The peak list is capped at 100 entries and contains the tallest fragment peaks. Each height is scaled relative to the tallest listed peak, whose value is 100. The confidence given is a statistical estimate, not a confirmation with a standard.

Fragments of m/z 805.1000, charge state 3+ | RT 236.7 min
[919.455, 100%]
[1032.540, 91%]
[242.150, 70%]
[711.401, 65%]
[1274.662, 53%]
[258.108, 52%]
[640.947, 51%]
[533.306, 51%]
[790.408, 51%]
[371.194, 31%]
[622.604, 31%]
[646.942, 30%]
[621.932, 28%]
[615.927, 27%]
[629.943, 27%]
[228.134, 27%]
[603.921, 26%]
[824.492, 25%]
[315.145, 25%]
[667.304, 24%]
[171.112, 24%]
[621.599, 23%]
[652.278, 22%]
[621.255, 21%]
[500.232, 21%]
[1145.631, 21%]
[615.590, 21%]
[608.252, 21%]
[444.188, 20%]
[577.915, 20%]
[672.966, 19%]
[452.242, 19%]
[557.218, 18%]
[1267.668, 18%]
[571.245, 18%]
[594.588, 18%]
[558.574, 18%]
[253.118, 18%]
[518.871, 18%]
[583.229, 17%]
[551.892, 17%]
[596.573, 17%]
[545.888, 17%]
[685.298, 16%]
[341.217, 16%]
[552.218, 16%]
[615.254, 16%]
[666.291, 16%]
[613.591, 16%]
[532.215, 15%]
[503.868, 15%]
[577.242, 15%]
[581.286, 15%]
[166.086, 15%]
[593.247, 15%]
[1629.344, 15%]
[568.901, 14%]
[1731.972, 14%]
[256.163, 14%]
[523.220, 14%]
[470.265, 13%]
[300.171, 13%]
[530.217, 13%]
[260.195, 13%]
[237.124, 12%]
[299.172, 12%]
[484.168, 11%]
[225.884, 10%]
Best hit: LQEINILWQELLEEQC[Carbamidomethyl]LLK selected as M+1
Estimated confidence: fairly confident, 90%
Other contenders: nothing close
Calculated mass: 2411.2770 Da | Bond coverage: 11 of 18 | Organism: Homo sapiens | Observed mass: 2412.278 Da (M+1 peak)
Ions assigned: y7 919.46, y8 1032.54, b2 242.15, b6 711.40, y10 1274.66, y4 533.31, y6 790.41, b3 371.19, b7 824.49, internal-LEEQ 500.23, y9 1145.63, internal-WQE 444.19, b10 1267.67, internal-INI 341.22, b5-NH3 581.29, y2 260.20

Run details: Sample source (organism): Homo sapiens. Sample details: material: cultured cells; medium: RPMI 1640 with 10% fetal calf serum. Protein digestion was performed with trypsin. Fragmentation method: HCD.